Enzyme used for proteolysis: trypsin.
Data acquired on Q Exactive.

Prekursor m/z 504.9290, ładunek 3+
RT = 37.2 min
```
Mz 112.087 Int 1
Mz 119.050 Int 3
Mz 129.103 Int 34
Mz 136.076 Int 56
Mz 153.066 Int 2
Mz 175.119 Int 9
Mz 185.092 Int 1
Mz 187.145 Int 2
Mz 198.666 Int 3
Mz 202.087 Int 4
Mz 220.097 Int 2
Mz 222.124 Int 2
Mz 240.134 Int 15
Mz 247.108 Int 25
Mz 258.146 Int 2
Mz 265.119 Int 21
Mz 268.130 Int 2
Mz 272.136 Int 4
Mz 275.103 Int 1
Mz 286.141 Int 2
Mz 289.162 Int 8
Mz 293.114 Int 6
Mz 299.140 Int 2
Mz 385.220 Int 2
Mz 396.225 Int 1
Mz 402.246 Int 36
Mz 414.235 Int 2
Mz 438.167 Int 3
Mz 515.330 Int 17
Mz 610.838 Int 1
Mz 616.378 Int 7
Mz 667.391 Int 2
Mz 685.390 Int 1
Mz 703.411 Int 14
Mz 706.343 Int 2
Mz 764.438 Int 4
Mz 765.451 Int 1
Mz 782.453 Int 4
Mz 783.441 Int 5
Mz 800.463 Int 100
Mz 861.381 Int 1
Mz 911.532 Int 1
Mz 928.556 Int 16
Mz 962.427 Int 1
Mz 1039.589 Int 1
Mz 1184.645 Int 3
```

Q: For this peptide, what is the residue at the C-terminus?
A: Arginine, written R.

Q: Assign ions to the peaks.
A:
m/z 175.119: y1
m/z 289.162: y2
m/z 402.246: y3
m/z 515.330: y4
m/z 616.378: y5
m/z 703.411: y6
m/z 800.463: y7
m/z 928.556: y8
m/z 610.838: y10++
m/z 293.114: b2
m/z 272.136: y2-NH3
m/z 385.220: y3-NH3
m/z 782.453: y7-H2O
m/z 783.441: y7-NH3
m/z 911.532: y8-NH3
m/z 1039.589: y9-H2O
m/z 275.103: b2-H2O
m/z 438.167: b3-H2O
m/z 265.119: a2
m/z 185.092: int(PS)
m/z 240.134: int(EK-H2O)
m/z 258.146: int(EK)
m/z 268.130: int(PST-H2O)
m/z 286.141: int(PST)
m/z 414.235: int(KPST)
m/z 112.087: imm(R-NH3)
m/z 136.076: imm(Y)

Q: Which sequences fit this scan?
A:
1. EYYEKPSTILNR [very strong, 99%]

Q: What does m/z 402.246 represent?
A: The peak at m/z 402.246 belongs to y3, i.e. the last 3 residues (LNR), charge 1+.

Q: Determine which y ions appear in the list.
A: y1, y2, y3, y4, y5, y6, y7, y8 and y10.

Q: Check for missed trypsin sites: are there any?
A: Count: 0.

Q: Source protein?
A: Small ribosomal subunit protein bS21 (rpsU, A0A0B7H1J9, Treponema phagedenis), residues 36 to 47; the same sequence is also encoded elsewhere (other genes: 3).